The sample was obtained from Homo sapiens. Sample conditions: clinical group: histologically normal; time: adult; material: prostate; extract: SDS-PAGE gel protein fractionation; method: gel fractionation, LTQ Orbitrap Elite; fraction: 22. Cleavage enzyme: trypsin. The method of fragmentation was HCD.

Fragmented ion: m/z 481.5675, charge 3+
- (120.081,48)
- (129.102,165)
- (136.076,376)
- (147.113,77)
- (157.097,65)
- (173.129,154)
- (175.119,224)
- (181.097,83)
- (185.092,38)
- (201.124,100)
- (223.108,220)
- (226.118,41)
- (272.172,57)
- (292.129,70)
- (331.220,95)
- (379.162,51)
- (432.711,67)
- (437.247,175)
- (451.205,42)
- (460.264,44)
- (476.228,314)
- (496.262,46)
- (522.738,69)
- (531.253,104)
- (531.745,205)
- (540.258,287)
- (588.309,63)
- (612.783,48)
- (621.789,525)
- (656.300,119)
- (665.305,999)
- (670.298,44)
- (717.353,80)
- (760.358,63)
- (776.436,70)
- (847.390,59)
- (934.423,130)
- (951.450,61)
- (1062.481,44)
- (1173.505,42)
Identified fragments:
175.12 → y1 +R
331.22 → y2 +R
460.26 → y3 +E
432.71 → y7(2+)
951.45 → y8 +S
476.23 → y8(2+)
540.26 → y9(2+) +Q
621.79 → y10(2+) +Y
665.31 → y11(2+) +S
201.12 → b2 +IS
760.36 → y6-NH3
847.39 → y7-NH3
934.42 → y8-NH3
1062.48 → y9-NH3
531.25 → y9-H2O(2+)
531.75 → y9-NH3(2+)
612.78 → y10-H2O(2+)
656.30 → y11-H2O(2+)
173.13 → a2
292.13 → internal YQ
379.16 → internal SYQ
136.08 → Y immonium
Putative peptide: ISYQSSSTEERR (99%)
Modified residues: none; Formula: C58H95N19O24; Theoretical neutral mass: 1441.6797 Da; Error: +0.6 ppm; Bond coverage: 8 of 11; Observed mass: 1441.681 Da; Order not fixed by the main ion series: S6-E9